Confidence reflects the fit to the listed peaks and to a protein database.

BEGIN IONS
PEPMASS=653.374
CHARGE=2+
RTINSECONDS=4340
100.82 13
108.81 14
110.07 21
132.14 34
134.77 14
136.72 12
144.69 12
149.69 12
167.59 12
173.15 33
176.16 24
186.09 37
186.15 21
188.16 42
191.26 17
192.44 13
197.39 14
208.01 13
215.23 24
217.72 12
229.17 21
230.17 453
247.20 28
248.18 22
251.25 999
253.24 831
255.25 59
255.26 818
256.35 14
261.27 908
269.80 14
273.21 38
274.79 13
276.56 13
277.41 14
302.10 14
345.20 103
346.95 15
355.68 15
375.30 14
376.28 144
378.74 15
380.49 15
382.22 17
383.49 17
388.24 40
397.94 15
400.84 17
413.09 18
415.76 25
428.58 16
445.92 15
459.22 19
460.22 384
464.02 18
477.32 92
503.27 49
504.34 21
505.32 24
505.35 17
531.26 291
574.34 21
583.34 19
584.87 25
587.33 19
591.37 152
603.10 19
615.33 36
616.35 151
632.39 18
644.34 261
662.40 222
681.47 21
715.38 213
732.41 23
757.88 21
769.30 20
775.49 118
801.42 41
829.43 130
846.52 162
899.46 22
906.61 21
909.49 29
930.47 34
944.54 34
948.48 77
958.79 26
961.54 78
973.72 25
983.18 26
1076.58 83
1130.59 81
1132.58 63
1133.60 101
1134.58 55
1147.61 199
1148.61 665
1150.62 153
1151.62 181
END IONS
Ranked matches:
  (tmt)-DDALANTK(tmt) (99%)
PTMs: a TMT 6/10/11-plex tag on the N-terminus and a TMT 6/10/11-plex tag on K8
Formula: C50[13C]8H98N12[15N]2O19
Calculated mass: 1304.7342 Da
Matched intensity: 32%
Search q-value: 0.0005
Protein match: Rootletin (MGAL_10B030738, A0A8B6DTX0)
Precursor neutral mass: 1304.733 Da
Order not shown by the fragments: none
Labelled peaks:
  376.28 y1 +K(tmt)
  477.32 y2 +T
  591.37 y3 +N
  662.40 y4 +A
  775.49 y5 +L
  846.52 y6 +A
  961.54 y7 +D
  345.20 b1 +(tmt)-D
  460.22 b2 +D
  531.26 b3 +A
  644.34 b4 +L
  715.38 b5 +A
  829.43 b6 +N
  930.47 b7 +T
  574.34 y3-NH3
  503.27 a3
  616.35 a4
  801.42 a6
  230.17 tag ion

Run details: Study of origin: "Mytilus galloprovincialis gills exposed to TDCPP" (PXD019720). Taxonomy: Mytilus galloprovincialis. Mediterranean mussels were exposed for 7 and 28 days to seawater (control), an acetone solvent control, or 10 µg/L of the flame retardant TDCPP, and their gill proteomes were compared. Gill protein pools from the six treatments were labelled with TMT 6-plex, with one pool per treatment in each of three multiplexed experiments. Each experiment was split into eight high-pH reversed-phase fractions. Recorded for this sample: run type: fraction series; material: gills; mixed conditions: control, solvent control (acetone) and TDCPP 10 µg/L at 7 and 28 days; extract: high pH reversed-phase peptide fraction; fraction: fraction 3. Protease used: trypsin. MS/MS acquired on LTQ Orbitrap Elite.